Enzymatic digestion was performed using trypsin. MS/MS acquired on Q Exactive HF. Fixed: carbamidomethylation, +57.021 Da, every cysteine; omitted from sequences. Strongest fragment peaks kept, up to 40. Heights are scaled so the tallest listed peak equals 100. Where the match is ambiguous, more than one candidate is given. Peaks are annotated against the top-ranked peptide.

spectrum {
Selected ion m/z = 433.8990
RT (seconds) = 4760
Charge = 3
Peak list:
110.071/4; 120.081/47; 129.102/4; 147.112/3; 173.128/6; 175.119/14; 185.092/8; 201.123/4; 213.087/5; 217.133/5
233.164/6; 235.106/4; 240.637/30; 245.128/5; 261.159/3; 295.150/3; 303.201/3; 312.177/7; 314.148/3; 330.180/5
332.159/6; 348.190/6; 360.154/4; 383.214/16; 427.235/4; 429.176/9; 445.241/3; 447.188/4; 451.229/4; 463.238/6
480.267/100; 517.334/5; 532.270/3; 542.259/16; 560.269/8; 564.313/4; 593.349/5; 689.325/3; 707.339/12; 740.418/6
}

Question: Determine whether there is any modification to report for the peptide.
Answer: None.

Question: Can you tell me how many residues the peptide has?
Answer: Length: 11 residues.

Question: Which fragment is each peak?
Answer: 175.119 [y1]; 312.177 [y2]; 383.214 [y3]; 480.267 [y4]; 240.637 [y4^2+]; 593.349 [y5]; 740.418 [y6]; 213.087 [b2]; 360.154 [b3]; 447.188 [b4]; 560.269 [b5]; 707.339 [b6]; 295.150 [y2-17]; 463.238 [y4-17]; 429.176 [b4-18]; 542.259 [b5-18]; 689.325 [b6-18]; 185.092 [a2]; 332.159 [a3]; 173.128 [int SL-28]; 201.123 [int SL]; 217.133 [int PF-28]; 233.164 [int LF-28]; 235.106 [int FS]; 245.128 [int PF]; 261.159 [int LF]; 330.180 [int FSL-18]; 348.190 [int FSL]; 445.241 [int PFSL]; 110.071 [immonium H]; 120.081 [immonium F]

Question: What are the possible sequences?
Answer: DPFSLFIPAHR, 0.99

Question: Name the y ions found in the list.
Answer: y1, y2, y3, y4, y5 and y6.

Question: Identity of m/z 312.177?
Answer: The annotation at m/z 312.177 is y2, which stands for the last 2 residues (HR), charge 1+.